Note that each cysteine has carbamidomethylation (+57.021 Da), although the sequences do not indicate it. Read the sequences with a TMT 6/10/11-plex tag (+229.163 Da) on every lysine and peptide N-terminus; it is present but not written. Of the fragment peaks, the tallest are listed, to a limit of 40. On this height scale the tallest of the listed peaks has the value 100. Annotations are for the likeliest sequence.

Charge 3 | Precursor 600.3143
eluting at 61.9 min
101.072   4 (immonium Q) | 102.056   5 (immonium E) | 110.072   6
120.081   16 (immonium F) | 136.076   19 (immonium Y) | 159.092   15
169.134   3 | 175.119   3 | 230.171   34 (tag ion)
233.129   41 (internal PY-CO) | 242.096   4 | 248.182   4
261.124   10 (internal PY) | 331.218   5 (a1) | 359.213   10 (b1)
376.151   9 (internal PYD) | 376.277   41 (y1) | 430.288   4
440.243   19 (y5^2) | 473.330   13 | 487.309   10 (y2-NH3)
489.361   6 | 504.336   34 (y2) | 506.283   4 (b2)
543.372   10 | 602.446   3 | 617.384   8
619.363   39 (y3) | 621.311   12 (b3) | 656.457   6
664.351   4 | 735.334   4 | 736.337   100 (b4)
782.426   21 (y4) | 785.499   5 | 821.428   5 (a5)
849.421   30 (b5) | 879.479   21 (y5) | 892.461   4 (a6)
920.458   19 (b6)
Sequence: EFDDLAPYDQK - 99%
PTMs: only the fixed ones
Calculated monoisotopic mass: 1797.9191 Da
Mass error: +1.1 ppm
Backbone bonds with an ion: 10 of 10
Species: Oreochromis niloticus
Observed mass: 1797.921 Da
Order taken from the database: none

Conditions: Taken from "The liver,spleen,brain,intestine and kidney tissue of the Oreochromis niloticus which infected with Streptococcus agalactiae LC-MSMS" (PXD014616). The biological material was derived from Oreochromis niloticus niloticus. Experimental condition: fraction: 5. Peptides were generated by digestion with trypsin. For these measurements the instrument was Q Exactive and fragmentation was done by HCD.